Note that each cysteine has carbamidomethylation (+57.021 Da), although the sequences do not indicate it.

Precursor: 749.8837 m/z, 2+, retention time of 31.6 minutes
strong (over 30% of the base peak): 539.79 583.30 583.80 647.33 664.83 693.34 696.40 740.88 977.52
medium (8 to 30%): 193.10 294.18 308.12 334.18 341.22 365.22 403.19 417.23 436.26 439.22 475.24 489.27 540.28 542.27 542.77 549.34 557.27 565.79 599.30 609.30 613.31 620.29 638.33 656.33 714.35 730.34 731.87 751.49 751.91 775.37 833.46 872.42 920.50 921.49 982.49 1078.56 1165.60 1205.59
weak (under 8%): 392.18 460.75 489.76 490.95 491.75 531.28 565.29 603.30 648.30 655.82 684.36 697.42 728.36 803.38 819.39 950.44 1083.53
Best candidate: IGYSTGSHFIAAFK
Confidence in the match: 99%
Molecular formula: C71H103N17O19
Intensity explained: 60%
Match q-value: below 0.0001
Residues whose order the peaks leave open: F13-K14
Peaks accounted for:
294.18: y2
365.22: y3
436.26: y4
549.34: y5
696.40: y6
833.46: y7
417.23: y7 2+
920.50: y8
460.75: y8 2+
977.52: y9
489.27: y9 2+
1078.56: y10
539.79: y10 2+
1165.60: y11
583.30: y11 2+
664.83: y12 2+
693.34: y13 2+
334.18: b3
803.38: b8
950.44: b9
1205.59: b12
603.30: b12 2+
531.28: y10-NH3 2+
655.82: y12-H2O 2+
656.33: y12-NH3 2+
403.19: b4-H2O
648.30: b7-H2O
775.37: a8
740.88: parent-H2O 2+
308.12: int(GYS)
583.80: y11 2+ M+1

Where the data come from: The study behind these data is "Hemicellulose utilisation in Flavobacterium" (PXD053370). Species sampled: Flavobacterium sp. F52. Proteins were cut into peptides with trypsin. The data come from Orbitrap Fusion.